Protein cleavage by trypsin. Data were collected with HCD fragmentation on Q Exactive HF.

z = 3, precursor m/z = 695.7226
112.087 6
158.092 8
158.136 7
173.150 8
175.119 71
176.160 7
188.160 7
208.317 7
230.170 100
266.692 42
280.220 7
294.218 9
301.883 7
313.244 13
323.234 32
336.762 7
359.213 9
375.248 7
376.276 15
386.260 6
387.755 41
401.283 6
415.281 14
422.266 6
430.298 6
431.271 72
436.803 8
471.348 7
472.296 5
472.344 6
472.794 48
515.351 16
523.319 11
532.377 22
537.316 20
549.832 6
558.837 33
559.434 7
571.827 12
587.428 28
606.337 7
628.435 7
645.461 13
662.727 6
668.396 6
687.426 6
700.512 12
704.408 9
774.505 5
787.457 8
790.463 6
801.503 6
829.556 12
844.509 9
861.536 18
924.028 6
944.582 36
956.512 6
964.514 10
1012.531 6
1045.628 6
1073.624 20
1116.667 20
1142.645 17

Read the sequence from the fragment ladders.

For precursor m/z 695.7226 and charge 3+: neutral mass 2084.146 Da.

Series: y; read from: C-terminus; start: water plus a proton (19.018):
y1 175.119: +156.101 = R
y2 532.377: +357.258 = K(+229.16)
y3 645.461: +113.084 = L/I
y4 774.505: +129.044 = E
y5 861.536: +87.031 = S
y6 1012.531: +150.995 = C(+47.98)
From the final y ion to the full peptide (MH+): 1072.62 = a gap, not read here

With a proton (1.007) as the starting point, the b ladder from the N-terminus reads:
b1 587.428: +586.421 = K(+229.16) with the terminal +229.16
b2 700.512: +113.084 = L/I
b3 829.556: +129.044 = E
b4 944.582: +115.026 = D
b5 1073.624: +129.042 = E

(tmt)-K(tmt)LEDEC(triox)SELK(tmt)R, calculated mass 2084.139 Da, is the peptide that was matched. The mass differences alone cannot distinguish L from I.

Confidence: probable, 90%
Assignments: 175.119: y1 +R; 532.377: y2 +K(tmt); 266.692: y2(2+); 645.461: y3 +L; 323.234: y3(2+); 774.505: y4 +E; 387.755: y4(2+); 861.536: y5 +S; 431.271: y5(2+); 1012.531: y6 +C(triox); 587.428: b1 +(tmt)-K(tmt); 294.218: b1(2+); 700.512: b2 +L; 829.556: b3 +E; 415.281: b3(2+); 944.582: b4 +D; 472.794: b4(2+); 1073.624: b5 +E; 537.316: b5(2+); 158.092: y1-NH3; 515.351: y2-NH3; 628.435: y3-NH3; 844.509: y5-NH3; 422.266: y5-H2O(2+); 559.434: a1; 1045.628: a5; 471.348: int(LK(tmt)); 687.426: int(SELK(tmt)); 112.087: imm(R-NH3); 230.170: whole tag